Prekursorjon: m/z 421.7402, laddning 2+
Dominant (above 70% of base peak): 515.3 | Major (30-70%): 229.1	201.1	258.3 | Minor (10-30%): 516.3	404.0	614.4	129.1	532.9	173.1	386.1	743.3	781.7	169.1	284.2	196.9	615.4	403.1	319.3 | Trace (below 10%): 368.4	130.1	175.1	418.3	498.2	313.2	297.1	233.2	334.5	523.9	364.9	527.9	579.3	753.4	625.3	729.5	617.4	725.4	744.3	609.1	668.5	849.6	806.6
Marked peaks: y1 (175.1), a2 (201.1), b2 (229.1), y5^2 (258.3), y3 (319.3), y4 (418.3), y5 (515.3), y5 M+1 (516.3), y6 (614.4), y6 M+1 (615.4), b7 (668.5), y7-H2O (725.4), y7 (743.3), y7 M+1 (744.3)
Call: VEVPVSGR, 0.99
Monoisotopic mass: 841.4658 Da | Error: +0.1 ppm | Cleavages seen: 6 of 7 | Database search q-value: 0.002 | Protein: Titin isoform X1 (ttn.1, A0AC58GHJ4)

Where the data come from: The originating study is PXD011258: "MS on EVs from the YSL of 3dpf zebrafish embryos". Source species: Danio rerio. Experimental condition: material: extracellular vesicles. Proteins were cut into peptides with trypsin. Instrument and fragmentation method: LTQ Orbitrap, HCD. Fragment m/z values are accurate only to about 0.5.